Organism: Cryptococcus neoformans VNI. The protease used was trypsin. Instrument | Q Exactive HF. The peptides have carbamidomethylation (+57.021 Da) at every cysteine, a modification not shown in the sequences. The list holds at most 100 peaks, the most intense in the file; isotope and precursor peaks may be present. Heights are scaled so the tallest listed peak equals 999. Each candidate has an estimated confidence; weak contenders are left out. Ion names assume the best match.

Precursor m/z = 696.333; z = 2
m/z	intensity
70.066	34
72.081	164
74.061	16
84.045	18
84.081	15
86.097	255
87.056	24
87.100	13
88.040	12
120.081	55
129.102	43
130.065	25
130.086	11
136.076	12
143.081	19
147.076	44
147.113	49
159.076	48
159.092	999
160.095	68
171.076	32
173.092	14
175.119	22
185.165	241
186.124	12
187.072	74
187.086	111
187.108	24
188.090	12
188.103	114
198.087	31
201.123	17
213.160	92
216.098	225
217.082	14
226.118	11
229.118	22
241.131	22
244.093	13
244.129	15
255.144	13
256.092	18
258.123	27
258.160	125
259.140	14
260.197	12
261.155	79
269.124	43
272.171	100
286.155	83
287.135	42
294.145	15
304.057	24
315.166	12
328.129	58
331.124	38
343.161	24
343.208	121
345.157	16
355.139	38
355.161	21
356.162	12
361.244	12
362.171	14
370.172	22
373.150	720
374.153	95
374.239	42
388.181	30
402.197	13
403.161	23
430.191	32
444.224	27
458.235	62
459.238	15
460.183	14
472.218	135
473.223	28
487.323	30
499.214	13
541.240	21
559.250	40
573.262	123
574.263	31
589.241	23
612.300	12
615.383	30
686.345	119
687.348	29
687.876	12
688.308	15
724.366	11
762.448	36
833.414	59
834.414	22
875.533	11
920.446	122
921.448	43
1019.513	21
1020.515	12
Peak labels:
- 70.066: Imm-P
- 72.081: Imm-V
- 86.097: Imm-L/I
- 87.100: Imm-L/I M+1
- 88.040: a1
- 120.081: Imm-F
- 159.076: a2
- 159.092: Imm-W
- 160.095: Imm-W M+1
- 175.119: y1
- 187.072: b2
- 187.108: internal VS
- 201.123: internal ID-CO
- 229.118: internal ID
- 255.144: y2-NH3
- 258.123: internal AW
- 258.160: internal WV-CO
- 272.171: y2
- 286.155: internal WV
- 343.208: y3
- 345.157: a3
- 355.139: b3-H2O
- 373.150: b3
- 374.153: b3 M+1
- 444.224: a4
- 458.235: y4
- 459.238: y4 M+1
- 472.218: b4
- 473.223: b4 M+1
- 541.240: b5-H2O
- 559.250: b5
- 573.262: y5
- 574.263: y5 M+1
- 686.345: y6
- 687.348: y6 M+1
- 688.308: b6-H2O
- 833.414: y7
- 834.414: y7 M+1
- 920.446: y8
- 921.448: y8 M+1
- 1019.513: y9
- 1020.515: y9 M+1
Sequence: DAWVSFIDDAPR
Assignment confidence: 99%
Modifications: none; Intensity explained: 67%; Bond coverage: 10 of 11; Protein's organism: Cryptococcus neoformans; Observed mass: 1390.651 Da; Order not shown by the fragments: D1-A2